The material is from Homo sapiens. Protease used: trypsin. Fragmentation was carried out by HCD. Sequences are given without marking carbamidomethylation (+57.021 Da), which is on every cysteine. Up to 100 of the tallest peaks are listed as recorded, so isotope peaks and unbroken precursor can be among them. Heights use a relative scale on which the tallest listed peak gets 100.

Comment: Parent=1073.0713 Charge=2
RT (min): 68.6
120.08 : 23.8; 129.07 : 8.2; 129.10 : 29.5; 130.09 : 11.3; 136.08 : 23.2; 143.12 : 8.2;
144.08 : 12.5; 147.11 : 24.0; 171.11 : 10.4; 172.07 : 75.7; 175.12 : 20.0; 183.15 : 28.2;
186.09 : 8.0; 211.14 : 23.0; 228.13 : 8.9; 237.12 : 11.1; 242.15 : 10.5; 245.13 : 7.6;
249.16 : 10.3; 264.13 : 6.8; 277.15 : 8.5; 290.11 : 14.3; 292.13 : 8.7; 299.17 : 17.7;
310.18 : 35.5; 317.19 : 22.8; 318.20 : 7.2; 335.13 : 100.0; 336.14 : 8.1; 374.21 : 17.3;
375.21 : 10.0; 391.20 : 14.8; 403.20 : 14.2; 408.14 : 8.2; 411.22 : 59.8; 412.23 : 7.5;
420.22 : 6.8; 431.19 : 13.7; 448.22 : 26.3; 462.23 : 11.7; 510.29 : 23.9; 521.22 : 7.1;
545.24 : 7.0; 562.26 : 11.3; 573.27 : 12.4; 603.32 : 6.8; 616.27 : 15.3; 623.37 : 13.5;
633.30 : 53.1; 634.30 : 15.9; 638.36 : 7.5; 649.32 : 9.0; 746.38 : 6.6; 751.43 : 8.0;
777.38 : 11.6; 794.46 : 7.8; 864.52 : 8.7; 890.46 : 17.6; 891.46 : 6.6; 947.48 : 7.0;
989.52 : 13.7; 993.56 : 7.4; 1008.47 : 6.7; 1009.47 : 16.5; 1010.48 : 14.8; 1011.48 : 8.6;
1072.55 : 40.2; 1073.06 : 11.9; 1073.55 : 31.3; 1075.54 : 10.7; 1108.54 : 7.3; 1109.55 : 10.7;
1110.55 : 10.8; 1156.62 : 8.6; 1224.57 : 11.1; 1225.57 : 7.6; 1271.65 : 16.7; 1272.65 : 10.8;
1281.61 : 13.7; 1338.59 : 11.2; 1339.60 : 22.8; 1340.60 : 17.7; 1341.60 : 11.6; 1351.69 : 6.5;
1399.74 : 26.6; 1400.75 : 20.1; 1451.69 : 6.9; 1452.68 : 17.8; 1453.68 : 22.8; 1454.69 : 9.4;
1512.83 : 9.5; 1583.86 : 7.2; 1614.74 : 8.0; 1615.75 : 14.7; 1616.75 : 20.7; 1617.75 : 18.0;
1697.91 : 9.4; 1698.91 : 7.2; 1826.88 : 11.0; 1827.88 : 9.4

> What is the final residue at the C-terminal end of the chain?
Lysine, written K.

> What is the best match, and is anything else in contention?
[+43.0058]-QYINAIKDYELQLVTYK
Conf.: firm

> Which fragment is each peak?
129.10 [y1-H2O]; 130.09 [y1-NH3]; 136.08 [Y immonium]; 144.08 [a1]; 147.11 [y1]; 172.07 [b1]; 186.09 [internal NA]; 228.13 [internal IN]; 242.15 [internal LQ]; 249.16 [internal YI-CO]; 277.15 [internal YI]; 299.17 [internal INA]; 310.18 [y2]; 335.13 [b2]; 336.14 [b2 iso1]; 391.20 [internal YIN]; 408.14 [internal DYE]; 411.22 [y3]; 412.23 [y3 iso1]; 420.22 [a3]; 431.19 [b3-NH3]; 448.22 [b3]; 462.23 [internal YINA]; 510.29 [y4]; 521.22 [internal DYEL]; 545.24 [b4-NH3]; 562.26 [b4]; 616.27 [b5-NH3]; 623.37 [y5]; 633.30 [b5]; 634.30 [b5 iso1]; 746.38 [b6]; 751.43 [y6]; 864.52 [y7]; 993.56 [y8]; 1073.06 [precursor^2]; 1156.62 [y9]; 1271.65 [y10]; 1272.65 [y10 iso1]; 1281.61 [b10]; 1399.74 [y11]; 1400.75 [y11 iso1]; 1512.83 [y12]; 1583.86 [y13]; 1697.91 [y14]; 1698.91 [y14 iso1]

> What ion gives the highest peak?
m/z 335.13: b2, the first 2 residues (QY), charge 1+.

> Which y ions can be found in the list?
y1, y2, y3, y4, y5, y6, y7, y8, y9, y10, y11, y12, y13 and y14.

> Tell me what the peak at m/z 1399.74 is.
The ion observed at m/z 1399.74 is y11. It represents the last 11 residues (KDYELQLVTYK), charge 1+.